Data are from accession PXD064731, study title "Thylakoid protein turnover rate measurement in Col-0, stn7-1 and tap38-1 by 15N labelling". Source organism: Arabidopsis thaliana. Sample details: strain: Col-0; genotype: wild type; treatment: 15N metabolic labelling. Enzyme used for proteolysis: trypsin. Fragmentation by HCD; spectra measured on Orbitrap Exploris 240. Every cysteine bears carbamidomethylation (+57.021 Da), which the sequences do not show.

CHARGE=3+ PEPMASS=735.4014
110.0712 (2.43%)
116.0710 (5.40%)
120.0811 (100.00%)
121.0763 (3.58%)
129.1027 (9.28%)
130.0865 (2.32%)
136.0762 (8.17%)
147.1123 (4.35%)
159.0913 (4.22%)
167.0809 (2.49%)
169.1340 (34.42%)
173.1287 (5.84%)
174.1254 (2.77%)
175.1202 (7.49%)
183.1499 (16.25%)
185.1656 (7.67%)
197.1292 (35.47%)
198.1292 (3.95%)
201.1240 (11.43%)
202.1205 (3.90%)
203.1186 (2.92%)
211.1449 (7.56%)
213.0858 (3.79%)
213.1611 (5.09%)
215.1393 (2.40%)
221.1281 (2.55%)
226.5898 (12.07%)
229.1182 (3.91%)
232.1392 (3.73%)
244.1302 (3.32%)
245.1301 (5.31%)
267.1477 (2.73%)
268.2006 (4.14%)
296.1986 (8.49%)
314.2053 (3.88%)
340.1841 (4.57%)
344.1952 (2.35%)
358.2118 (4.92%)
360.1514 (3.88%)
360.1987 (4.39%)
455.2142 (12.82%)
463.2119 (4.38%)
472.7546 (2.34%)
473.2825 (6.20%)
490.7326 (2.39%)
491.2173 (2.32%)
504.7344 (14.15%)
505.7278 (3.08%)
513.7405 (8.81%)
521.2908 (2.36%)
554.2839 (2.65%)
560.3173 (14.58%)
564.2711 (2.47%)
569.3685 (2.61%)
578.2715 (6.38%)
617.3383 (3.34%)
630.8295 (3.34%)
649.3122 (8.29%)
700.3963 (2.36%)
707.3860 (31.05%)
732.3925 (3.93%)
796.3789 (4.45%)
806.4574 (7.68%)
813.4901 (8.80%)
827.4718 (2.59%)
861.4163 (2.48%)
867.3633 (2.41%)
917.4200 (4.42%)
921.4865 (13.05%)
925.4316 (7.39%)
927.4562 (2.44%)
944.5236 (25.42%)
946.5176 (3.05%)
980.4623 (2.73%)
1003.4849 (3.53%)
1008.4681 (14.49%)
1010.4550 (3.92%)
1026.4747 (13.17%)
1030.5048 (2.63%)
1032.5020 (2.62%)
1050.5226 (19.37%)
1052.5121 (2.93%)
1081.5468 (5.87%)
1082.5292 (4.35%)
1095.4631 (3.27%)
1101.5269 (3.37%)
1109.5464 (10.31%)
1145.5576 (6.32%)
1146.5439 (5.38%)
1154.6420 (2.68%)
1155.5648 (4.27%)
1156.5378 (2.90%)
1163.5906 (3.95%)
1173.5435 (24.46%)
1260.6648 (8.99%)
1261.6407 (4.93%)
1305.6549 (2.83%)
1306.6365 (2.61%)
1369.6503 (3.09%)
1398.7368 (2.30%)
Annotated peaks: y1 +R (175.1202); y2 +G (232.1392); y3 +Q (360.1987); y4 +I (473.2825); y5 +S (560.3173); y6 +F (707.3860); y7 +V (806.4574); y8 +D (921.4865); y9 +E (1050.5226); y10 +I (1163.5906); y11 +P (1260.6648); y11 2+ (630.8295); b2 +VL (213.1611); b6 (700.3963); b7 +L (813.4901); b8 +M (944.5236); b9 2+ +P (521.2908); b10 +I (1154.6420); b12 +ED (1398.7368); y9-H2O (1032.5020); a2 (185.1656); int. PIE (340.1841); int. PFL (358.2118); int. PIED (455.2142); int. EDVF (491.2173); int. PIEDV (554.2839); immonium F (120.0811)
Candidates:
* VLDKPFLMPIEDVFSIQGR: 99%
PTMs: none | Formula: C102H162N24O28S | Theoretical neutral mass: 2203.1711 Da | Precursor mass error: +5.1 ppm | Explained intensity: 41% | Bond coverage: 14 of 18 | Stretches of unproven order: V1-L2, D3-F6